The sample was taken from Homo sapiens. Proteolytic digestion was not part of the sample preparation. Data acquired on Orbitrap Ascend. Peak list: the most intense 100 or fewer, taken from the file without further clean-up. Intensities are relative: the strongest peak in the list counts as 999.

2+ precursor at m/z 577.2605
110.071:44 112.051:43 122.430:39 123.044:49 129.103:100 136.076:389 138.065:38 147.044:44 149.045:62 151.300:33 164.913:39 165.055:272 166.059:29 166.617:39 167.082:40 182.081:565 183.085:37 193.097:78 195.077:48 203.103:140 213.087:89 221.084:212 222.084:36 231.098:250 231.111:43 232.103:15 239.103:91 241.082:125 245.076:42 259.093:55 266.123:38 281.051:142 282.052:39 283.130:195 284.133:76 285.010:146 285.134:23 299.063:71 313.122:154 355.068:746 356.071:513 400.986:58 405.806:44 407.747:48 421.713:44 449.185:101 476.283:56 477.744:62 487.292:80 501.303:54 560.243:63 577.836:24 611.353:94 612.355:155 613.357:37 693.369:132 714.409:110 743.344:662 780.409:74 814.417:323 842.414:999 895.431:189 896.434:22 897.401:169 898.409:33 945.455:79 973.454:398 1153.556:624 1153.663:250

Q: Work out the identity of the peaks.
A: y1 at 182.081, y2 at 239.103, y6 at 693.369, y7 at 780.409, y8 at 895.431, b2 at 259.093, b2-H2O at 241.082, b8-H2O at 897.401, a2 at 231.098, imm(Y) at 136.076, y1 13C at 183.085, a2 13C at 232.103, y8 13C at 896.434, b8-H2O 13C at 898.409

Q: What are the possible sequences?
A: EEDSGRIQGY
Conf.: 0.99

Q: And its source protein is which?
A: Granulocyte colony-stimulating factor receptor (CSF3R, Q99062), residues 362 to 371.

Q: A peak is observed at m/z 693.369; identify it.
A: Peak at m/z 693.369, assigned y6: the last 6 residues (GRIQGY), charge 1+.

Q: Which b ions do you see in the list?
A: b2.